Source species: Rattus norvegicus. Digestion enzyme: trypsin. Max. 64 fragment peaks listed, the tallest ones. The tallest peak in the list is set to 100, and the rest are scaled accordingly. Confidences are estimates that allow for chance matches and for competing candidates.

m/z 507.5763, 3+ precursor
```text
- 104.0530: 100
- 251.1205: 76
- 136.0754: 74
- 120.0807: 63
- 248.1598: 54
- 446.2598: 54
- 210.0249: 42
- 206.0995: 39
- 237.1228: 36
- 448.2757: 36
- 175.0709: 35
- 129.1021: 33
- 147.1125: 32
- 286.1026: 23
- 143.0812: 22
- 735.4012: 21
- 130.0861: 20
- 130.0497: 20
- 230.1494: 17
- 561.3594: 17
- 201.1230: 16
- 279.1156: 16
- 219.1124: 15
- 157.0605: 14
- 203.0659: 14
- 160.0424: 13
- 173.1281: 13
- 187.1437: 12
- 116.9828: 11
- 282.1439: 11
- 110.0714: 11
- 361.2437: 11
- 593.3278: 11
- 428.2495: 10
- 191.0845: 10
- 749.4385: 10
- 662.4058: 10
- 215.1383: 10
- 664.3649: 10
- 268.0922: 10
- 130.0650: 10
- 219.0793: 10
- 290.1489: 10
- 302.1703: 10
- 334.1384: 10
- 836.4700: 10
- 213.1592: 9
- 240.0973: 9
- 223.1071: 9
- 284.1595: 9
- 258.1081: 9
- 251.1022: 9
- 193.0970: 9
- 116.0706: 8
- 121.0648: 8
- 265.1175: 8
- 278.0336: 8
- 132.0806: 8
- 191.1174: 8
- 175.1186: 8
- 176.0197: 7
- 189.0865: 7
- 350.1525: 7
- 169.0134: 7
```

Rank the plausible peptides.
1) DSTYSMSSTLSLTK (confidence 99%)

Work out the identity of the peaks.
104.0530 M immonium, 136.0754 Y immonium, 248.1598 y2, 448.2757 y4, 175.0709 a2, 129.1021 y1-H2O, 147.1125 y1, 286.1026 b3-H2O, 130.0861 y1-NH3, 230.1494 y2-H2O, 561.3594 y5, 203.0659 b2, 361.2437 y3, 749.4385 y7, 662.4058 y6, 302.1703 internal STL, 836.4700 y8, 284.1595 internal STL-H2O, 116.0706 y2-NH3++

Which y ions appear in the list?
y1, y2, y3, y4, y5, y6, y7 and y8.

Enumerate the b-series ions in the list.
b2.